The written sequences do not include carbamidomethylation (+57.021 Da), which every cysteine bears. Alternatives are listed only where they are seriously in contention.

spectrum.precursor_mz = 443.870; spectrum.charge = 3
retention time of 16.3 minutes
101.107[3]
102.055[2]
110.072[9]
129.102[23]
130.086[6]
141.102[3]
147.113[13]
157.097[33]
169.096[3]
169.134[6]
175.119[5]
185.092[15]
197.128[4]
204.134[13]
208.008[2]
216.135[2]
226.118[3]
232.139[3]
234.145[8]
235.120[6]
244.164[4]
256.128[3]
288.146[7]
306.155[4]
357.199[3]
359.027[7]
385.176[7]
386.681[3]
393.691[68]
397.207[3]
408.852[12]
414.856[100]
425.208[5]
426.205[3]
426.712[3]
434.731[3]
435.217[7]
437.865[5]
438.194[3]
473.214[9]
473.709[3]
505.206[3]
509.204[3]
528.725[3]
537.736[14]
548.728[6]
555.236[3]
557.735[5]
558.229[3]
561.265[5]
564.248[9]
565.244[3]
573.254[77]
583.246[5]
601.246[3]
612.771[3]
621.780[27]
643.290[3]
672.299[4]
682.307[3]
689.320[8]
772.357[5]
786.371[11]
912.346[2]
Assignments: 147.113 = y1, 234.145 = y2, 473.214 = y7 2+, 537.736 = y8 2+, 573.254 = y9 2+, 621.780 = y10 2+, 414.856 = y10 3+, 185.092 = b2, 256.128 = b3, 385.176 = b4, 548.728 = b9 2+, 129.102 = y1-H2O, 130.086 = y1-NH3, 216.135 = y2-H2O, 528.725 = y8-H2O 2+, 564.248 = y9-H2O 2+, 612.771 = y10-H2O 2+, 157.097 = a2, 437.865 = precursor-H2O 3+, 438.194 = precursor-NH3 3+, 141.102 = int PA-CO, 169.096 = int PA, 101.107 = Imm-K, 102.055 = Imm-E, 110.072 = Imm-H
Peptide candidates:
1. SPAECREEHSK: confident
Elemental formula: C52H84N18O21S
Calculated monoisotopic mass: 1328.5779 Da
Cleavages seen: 6 of 10
From protein: 182 kDa tankyrase-1-binding protein (TNKS1BP1, Q9C0C2)
Measured neutral mass: 1328.588 Da
Order taken from the database: C5-H9

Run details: The sample under study is from Homo sapiens. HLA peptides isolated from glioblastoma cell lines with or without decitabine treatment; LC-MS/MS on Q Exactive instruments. Conditions of this sample: material: glioblastoma cell line cells. Method used for fragmentation: HCD.